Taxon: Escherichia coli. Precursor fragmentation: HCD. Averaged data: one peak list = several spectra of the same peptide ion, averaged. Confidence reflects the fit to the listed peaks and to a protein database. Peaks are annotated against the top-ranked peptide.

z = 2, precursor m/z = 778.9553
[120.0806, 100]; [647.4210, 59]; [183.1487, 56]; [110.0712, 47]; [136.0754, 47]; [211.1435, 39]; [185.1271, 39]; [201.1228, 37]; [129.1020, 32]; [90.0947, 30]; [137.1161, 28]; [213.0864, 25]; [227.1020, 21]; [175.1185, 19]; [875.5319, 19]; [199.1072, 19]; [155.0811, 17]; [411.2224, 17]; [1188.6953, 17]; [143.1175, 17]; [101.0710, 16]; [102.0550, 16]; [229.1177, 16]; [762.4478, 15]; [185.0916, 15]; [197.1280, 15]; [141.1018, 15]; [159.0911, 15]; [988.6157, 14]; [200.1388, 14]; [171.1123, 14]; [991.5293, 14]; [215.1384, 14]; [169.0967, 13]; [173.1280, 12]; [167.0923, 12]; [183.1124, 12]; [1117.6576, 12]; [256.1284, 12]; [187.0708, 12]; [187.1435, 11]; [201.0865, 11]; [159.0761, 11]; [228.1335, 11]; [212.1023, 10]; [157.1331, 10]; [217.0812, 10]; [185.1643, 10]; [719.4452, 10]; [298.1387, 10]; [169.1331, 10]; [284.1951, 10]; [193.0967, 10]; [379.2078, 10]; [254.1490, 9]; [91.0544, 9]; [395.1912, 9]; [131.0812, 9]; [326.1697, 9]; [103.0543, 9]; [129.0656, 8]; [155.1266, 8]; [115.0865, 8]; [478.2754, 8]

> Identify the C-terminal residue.
Arginine [R].

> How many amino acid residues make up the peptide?
Its length is 14 residues.

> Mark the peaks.
y1 (185.1271), y2 (284.1951), y5 (647.4210), y6 (762.4478), y7 (875.5319), y8 (988.6157), y9 (1117.6576), y10 (1188.6953), b2 (159.0761), b3 (256.1284), a2 (131.0812), a3 (228.1335), internal-PLAE (411.2224), imm E (102.0550), imm H (110.0712)

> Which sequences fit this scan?
  SAPLAEIIDHIIVR[Label:13C(6)15N(4)], probability 99%

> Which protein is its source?
Iron-sulfur cluster repair protein YtfE (ytfE, P69506), residues 69 to 82.

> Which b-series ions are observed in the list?
b2 and b3.

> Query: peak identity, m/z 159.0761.
Identity of m/z 159.0761: b2 - the first 2 residues (SA), charge 1+.